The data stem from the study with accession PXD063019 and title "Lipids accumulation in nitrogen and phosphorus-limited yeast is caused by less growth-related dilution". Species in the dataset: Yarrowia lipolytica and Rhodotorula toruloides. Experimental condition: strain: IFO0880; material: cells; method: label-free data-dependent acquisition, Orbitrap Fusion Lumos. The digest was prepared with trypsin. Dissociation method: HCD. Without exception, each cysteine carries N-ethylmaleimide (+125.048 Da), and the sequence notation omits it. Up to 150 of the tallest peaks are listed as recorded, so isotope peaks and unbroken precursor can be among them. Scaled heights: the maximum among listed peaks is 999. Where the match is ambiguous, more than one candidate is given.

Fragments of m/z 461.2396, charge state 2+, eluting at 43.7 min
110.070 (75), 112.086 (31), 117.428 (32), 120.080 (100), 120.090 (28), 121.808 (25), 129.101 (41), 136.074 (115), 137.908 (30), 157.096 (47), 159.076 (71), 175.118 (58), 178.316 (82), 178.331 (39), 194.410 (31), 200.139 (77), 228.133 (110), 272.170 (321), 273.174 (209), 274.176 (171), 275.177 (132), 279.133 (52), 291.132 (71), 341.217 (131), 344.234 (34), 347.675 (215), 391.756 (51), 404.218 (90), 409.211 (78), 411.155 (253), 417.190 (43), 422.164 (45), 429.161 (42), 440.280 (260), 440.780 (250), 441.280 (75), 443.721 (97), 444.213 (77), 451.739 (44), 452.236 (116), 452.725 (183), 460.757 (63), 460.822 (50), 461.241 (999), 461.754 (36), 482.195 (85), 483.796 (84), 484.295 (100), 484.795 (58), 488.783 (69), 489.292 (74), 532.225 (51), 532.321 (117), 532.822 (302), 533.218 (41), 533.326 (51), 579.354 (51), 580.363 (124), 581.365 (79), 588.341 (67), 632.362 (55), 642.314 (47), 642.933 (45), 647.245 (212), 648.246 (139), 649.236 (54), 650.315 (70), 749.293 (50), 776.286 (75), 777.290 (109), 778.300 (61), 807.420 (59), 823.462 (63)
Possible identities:
* NLLVADPR plus an aluminium ion in place of three protons (+23.958 Da), site not determined (90%)
Protein match: BY PROTMAP: gi|472581130|gb|EMS18879.1| 40S ribosomal protein s16 [Rhodosporidium toruloides NP11] gi|647402775|emb|CDR48975.1| RHTO0S22e00452g1_1 [Rhodosporidium toruloides] (FGENESH: predicted gene_15.194, A0A0K3CQR8); Taxon: Rhodotorula toruloides
Fragment matches: 112.086 imm(R-NH3) | 175.118 y1 | 200.139 a2 | 228.133 b2 | 272.170 y2 | 291.132 y5++ | 341.217 b3 | 347.675 y6++ | 404.218 y7++ | 411.155 y3 | 440.280 b4 | 441.280 b4 13C | 452.236 p-H2O++ | 452.725 p-NH3++ | 461.241 p++ | 482.195 y4 | 807.420 y7